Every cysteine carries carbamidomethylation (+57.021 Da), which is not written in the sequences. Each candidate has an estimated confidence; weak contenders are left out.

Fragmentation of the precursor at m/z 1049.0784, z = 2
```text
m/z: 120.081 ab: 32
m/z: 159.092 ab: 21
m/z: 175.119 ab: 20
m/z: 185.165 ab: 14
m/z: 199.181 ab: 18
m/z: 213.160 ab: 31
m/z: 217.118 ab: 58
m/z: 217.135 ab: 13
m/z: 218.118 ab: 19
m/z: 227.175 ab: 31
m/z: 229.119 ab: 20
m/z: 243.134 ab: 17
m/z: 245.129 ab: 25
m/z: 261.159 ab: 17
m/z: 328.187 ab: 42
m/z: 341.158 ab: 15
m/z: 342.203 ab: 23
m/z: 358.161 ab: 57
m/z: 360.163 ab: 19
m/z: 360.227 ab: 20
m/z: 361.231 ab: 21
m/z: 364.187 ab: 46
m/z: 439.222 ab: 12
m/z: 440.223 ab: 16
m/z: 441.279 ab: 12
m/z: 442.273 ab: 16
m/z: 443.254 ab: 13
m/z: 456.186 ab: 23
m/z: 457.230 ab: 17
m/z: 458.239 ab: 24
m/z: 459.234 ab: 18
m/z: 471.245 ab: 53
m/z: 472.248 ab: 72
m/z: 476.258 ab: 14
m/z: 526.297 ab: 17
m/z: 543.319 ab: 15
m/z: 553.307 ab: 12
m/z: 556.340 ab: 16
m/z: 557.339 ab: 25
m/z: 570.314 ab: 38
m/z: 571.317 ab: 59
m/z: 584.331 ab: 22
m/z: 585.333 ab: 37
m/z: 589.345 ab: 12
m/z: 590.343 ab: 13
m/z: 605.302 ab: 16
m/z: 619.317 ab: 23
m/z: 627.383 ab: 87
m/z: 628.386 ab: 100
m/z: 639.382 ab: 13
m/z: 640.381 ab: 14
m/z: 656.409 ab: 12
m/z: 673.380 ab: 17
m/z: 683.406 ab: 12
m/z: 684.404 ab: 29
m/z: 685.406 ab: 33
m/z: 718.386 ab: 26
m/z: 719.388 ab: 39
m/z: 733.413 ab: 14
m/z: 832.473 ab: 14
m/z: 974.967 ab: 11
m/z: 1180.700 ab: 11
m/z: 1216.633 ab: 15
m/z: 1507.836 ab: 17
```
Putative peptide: VLEFTPETPSPLIGILENK, 50%
Precursor neutral mass: 2096.142 Da
Peak identities: 120.081 = imm(F), 185.165 = a2, 213.160 = b2, 261.159 = y2, 342.203 = b3, 673.380 = y6, 1180.700 = y11, 1507.836 = y14

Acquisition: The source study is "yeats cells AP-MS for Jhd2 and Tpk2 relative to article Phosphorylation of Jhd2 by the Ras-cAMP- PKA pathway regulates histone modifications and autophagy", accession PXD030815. The material is from Saccharomyces cerevisiae. The study asks how glucose availability, via the Ras-cAMP-PKA pathway, regulates histone H3K4 trimethylation through phosphorylation of the demethylase Jhd2 by the PKA subunit Tpk2. Affinity purification-mass spectrometry of tagged Jhd2 and Tpk2 from yeast was used to find interacting proteins and to map Jhd2 phosphorylation sites (S321, S340). Recorded for this sample: material: affinity-purified protein complexes from cell lysate; medium: YPD rich medium; time: grown to OD600 1.0; extract: anti-FLAG or IgG bead affinity purification, on-bead trypsin digest. Digestion of the proteins employed trypsin. Data were collected with HCD fragmentation on Q Exactive HF.